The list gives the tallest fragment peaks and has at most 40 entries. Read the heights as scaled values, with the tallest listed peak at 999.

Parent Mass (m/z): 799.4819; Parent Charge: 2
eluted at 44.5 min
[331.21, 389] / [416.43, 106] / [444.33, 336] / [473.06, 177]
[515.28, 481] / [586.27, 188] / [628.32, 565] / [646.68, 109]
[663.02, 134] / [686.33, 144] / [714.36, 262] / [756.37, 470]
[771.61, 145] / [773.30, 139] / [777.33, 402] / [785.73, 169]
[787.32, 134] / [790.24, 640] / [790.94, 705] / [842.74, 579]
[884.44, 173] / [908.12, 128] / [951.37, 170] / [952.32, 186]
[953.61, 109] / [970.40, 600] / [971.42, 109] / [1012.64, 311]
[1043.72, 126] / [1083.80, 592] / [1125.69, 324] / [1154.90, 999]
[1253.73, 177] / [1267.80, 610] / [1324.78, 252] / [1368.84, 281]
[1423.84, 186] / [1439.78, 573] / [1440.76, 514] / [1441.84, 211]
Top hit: (+229.16)-TLALQQQLQAVR
Assignment confidence: very strong, 99%
Modifications: a TMT 6/10/11-plex tag on the N-terminus | Formula: C67[13C]4H125N20[15N]O20 | Precursor mass error: -1.4 ppm | Matched intensity: 67% | Bonds covered: 11 of 11 | Protein: SWI/SNF-related matrix-associated actin-dependent regulator of chromatin subfamily E member 1-related (HMG20B, Q9P0W2) | Observed mass: 1596.949 Da | Residues whose order the peaks leave open: none
Fragment annotation:
331.21 → b1
416.43 → a2
444.33 → b2
473.06 → y4
515.28 → b3
586.27 → y5
628.32 → b4
714.36 → y6
756.37 → b5
790.94 → prec-H2O^2
842.74 → y7
884.44 → b6
953.61 → y8-NH3
970.40 → y8
971.42 → y8 iso1
1012.64 → b7
1083.80 → y9
1125.69 → b8
1154.90 → y10
1253.73 → b9
1267.80 → y11
1324.78 → b10
1423.84 → b11

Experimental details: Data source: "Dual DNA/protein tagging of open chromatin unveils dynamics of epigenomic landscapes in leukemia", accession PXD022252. Taxonomy: Homo sapiens. Experimental condition: material: nuclear lysate; extract: streptavidin enrichment of biotin-tagged chromatin proteins. For digestion, trypsin was used. Fragment spectra were generated by CID and measured on LTQ Orbitrap. The fragment scans are low resolution (about ±0.5 m/z).